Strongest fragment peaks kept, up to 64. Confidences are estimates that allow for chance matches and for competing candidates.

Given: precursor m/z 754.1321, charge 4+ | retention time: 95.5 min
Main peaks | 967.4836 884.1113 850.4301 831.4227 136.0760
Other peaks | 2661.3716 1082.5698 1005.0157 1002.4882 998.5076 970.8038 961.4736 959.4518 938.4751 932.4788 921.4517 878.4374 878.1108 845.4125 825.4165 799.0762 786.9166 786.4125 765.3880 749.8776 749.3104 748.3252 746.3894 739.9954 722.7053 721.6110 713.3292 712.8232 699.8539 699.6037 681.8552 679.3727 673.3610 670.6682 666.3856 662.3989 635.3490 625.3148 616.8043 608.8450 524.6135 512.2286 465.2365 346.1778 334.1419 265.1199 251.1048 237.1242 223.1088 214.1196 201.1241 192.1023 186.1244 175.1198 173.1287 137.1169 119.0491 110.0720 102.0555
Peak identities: 175.1198 -> y1 +R, 635.3490 -> y5, 608.8450 -> y10²⁺, 673.3610 -> y11²⁺ +E, 786.4125 -> y13²⁺ +PE, 524.6135 -> y13³⁺, 1005.0157 -> y17²⁺, 765.3880 -> y19³⁺ +ER, 799.0762 -> y20³⁺ +T, 831.4227 -> y21³⁺ +P, 850.4301 -> y22³⁺ +G, 884.1113 -> y23³⁺ +T, 938.4751 -> y24³⁺ +Y, 967.4836 -> y25³⁺ +S, 201.1241 -> b2 +IS, 465.2365 -> b4 +YT, 346.1778 -> b3-H2O, 713.3292 -> b13-NH3²⁺, 173.1287 -> a2, 749.8776 -> prec-NH3⁴⁺, 223.1088 -> int SY-CO, 237.1242 -> int YT-CO, 251.1048 -> int SY, 265.1199 -> int YT, 102.0555 -> Imm-E, 136.0760 -> Imm-Y, 786.9166 -> y13²⁺ iso1
Putative IDs:
- ISYTGPTERPPNEPEETPVQRPSLYR [99%]
Mods: none
Calculated mass: 3012.4941 Da
Mass error: +1.7 ppm
Matched intensity: 76%
Bond coverage: 13 of 25
Precursor neutral mass: 3012.499 Da
Order not shown by the fragments: E8-R9, P10-E13, P14-E15, T17-R21, P22-Y25

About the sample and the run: Sample species: Homo sapiens. The sample: material: cultured cells; method: SILAC triplex (light, medium, heavy), Q Exactive HCD DDA; mixed cell types: embryonic stem cells, embryonic stem cell-derived MSC, bone marrow-derived MSC; extract: chromatin-bound protein fraction; fraction: 3. Ion dissociation was performed by HCD.